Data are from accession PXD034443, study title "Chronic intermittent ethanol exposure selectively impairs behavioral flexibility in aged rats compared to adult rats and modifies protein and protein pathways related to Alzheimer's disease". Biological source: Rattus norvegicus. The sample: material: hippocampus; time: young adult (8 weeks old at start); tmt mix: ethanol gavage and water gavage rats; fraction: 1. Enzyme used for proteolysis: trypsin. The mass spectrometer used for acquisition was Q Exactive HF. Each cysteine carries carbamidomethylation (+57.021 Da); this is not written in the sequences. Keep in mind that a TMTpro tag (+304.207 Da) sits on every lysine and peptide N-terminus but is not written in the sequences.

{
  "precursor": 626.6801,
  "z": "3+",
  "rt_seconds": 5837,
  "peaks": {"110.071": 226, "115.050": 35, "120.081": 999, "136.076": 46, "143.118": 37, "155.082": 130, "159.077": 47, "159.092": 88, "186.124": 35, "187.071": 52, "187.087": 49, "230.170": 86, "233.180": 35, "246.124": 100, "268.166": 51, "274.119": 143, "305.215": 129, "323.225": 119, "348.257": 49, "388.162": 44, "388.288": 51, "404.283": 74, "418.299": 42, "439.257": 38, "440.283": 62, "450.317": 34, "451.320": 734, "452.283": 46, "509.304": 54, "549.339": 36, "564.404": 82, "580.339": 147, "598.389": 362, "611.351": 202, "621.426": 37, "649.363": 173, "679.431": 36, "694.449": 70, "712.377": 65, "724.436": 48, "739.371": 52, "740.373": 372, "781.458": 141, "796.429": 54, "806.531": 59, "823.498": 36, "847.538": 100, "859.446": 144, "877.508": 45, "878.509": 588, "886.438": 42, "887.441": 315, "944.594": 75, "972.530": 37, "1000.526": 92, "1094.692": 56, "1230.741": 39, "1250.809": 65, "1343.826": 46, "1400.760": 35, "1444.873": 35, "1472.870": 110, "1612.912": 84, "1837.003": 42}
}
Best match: FGACFIPGLCK
Conf.: 99%
Modified residues: only the fixed ones
Formula: C74[13C]14H138N16[15N]4O20S2
Calculated mass: 1877.0189 Da
Error: -0.2 ppm
Explained intensity: 57%
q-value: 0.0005
Source protein: Tectonin beta-propeller repeat containing 2 (Tecpr2, A0ABK0LI88)
Protein's organism: Rattus norvegicus
Order not fixed by the main ion series: none
Peak identities:
120.081,F immonium
451.320,y1
878.509,y5
740.373,b4
887.441,b5
611.351,y2
580.339,b3
859.446,a5
781.458,y4
155.082,int PG
305.215,cleaved tag
1000.526,b6
712.377,a4
509.304,b2
268.166,int IPG
724.436,y3
452.283,b1
972.530,a6